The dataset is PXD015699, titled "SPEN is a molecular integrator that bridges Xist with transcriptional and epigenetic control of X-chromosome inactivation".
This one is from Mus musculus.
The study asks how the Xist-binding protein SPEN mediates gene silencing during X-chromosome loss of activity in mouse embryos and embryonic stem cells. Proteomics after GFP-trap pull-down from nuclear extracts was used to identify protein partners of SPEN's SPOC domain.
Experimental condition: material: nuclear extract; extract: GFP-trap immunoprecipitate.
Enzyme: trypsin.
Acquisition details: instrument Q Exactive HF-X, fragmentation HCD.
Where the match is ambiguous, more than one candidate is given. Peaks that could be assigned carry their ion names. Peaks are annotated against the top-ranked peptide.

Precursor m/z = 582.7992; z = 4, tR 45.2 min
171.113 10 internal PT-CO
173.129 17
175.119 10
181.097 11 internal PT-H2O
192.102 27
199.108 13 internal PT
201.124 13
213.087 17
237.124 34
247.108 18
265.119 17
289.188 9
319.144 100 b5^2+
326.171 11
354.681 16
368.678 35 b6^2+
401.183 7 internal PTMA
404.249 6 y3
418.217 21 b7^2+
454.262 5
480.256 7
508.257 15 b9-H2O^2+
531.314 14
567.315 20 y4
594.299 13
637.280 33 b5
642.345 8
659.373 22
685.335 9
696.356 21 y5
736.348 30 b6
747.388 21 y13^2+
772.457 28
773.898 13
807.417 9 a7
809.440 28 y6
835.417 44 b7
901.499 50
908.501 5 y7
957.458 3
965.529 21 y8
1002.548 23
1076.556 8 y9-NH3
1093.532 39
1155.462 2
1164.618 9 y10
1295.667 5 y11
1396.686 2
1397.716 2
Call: NRHNDVVPTMAQGVIEYKEK [high, 99%]
Chemical formula: C100H162N30O32S | Explained intensity: 53% | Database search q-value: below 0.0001 | From protein: [Pyruvate dehydrogenase (acetyl-transferring)] kinase isozyme 3, mitochondrial (Pdk3, Q922H2) | Observed mass: 2327.168 Da | Residues the ladder does not order: N1-D5, P8-T9, A11-Q12, K18-K20